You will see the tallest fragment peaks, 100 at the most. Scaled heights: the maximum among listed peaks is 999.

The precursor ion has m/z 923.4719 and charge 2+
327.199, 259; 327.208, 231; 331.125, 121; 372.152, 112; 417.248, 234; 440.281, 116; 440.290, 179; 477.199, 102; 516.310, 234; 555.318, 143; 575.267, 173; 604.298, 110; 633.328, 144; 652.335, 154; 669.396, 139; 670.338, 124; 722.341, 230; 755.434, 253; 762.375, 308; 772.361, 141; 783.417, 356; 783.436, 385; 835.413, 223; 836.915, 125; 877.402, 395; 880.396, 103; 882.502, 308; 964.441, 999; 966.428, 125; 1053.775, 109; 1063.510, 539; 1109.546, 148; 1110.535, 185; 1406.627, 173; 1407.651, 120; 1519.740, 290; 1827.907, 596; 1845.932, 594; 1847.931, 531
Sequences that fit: {"NVLLDDLVSDMDVIER": "near certain"}
Modifications: none; Formula: C78H132N20O29S; Theoretical neutral mass: 1844.9190 Da; Error: +5.6 ppm; Intensity explained: 56%; From protein: Uncharacterized protein (A0A6M4BCY8); Position in protein: 302-317; Neutral mass: 1844.929 Da; Stretches of unproven order: N1-L3, M11-D12, I14-R16
Fragment matches: y8 (964.441), precursor (1845.932), y9 (1063.510), y7 (877.402), b7 (783.417), y6 (762.375), b8 (882.502), y13 (1519.740), b3 (327.199), a7 (755.434), y3 (417.248), y4 (516.310), b4 (440.290), y12 (1406.627), b6-H2O (652.335), b5 (555.318), b6 (670.338)

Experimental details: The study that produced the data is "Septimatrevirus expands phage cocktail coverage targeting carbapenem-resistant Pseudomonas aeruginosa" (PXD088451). Proteolytic enzyme: trypsin. Measured on timsTOF HT.